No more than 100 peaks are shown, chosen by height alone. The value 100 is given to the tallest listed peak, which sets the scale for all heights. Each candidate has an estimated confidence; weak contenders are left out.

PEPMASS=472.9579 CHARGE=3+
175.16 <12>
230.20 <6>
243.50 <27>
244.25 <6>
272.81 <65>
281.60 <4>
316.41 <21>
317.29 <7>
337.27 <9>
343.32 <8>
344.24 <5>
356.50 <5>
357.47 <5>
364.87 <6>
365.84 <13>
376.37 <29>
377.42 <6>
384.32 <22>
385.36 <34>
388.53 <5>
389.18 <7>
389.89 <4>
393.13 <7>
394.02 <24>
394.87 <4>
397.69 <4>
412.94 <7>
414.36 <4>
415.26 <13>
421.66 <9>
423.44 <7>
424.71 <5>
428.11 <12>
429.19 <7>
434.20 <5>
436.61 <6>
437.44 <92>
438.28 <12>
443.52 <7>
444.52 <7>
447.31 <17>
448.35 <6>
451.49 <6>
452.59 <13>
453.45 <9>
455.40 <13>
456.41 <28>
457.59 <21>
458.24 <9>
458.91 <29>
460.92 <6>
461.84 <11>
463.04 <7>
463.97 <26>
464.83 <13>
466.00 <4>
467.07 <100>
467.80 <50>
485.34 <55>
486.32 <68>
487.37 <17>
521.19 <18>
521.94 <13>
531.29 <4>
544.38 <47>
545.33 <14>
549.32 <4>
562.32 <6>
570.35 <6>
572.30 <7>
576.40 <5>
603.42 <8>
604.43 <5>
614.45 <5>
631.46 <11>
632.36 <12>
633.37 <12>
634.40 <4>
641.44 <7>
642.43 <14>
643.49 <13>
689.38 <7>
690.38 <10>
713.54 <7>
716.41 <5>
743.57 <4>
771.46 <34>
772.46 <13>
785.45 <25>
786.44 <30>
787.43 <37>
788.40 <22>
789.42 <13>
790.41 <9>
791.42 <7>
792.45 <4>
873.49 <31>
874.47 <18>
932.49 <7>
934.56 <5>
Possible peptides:
- [+229.1629]-AFAGPLSPAK[+229.1629] (confidence 98%)
Mods: a TMT 6/10/11-plex tag on the N-terminus and a TMT 6/10/11-plex tag on K10; Theoretical neutral mass: 1415.8542 Da; Mass error: -1.7 ppm; Cleavages seen: 7 of 9; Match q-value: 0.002; Protein match: Ankyrin repeat and LEM domain-containing protein 2 (ANKLE2, Q86XL3); Species: Homo sapiens; Neutral mass: 1415.852 Da
Assignments:
- 467.07: precursor-H2O(3+)
- 437.44: b(7)(2+)
- 272.81: y(3)(2+)
- 485.34: y(8)(2+)
- 544.38: y(3)
- 873.49: b(7)
- 786.44: b(6)
- 376.37: y(1)
- 394.02: b(6)(2+)
- 316.41: y(4)(2+)
- 874.47: b(7)+i
- 521.19: b(9)(2+)
- 447.31: y(2)
- 545.33: y(3)+i
- 631.46: y(4)
- 337.27: b(5)(2+)
- 421.66: y(6)(2+)
- 377.42: y(1)+i
- 576.40: b(4)

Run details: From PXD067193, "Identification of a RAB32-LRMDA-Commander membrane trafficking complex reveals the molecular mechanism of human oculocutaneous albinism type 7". The sample under study is from Homo sapiens. Conditions of this sample: material: GFP-trap pulldown from cultured cells; treatment: GFP-trap pull-down; method: TMT 10plex, high-pH fractionated, SPS-MS3, Proteome Discoverer result file. Digestion protease: trypsin. Which fragmentation method? CID. Fragments were measured at unit resolution, so match them within 0.5 m/z.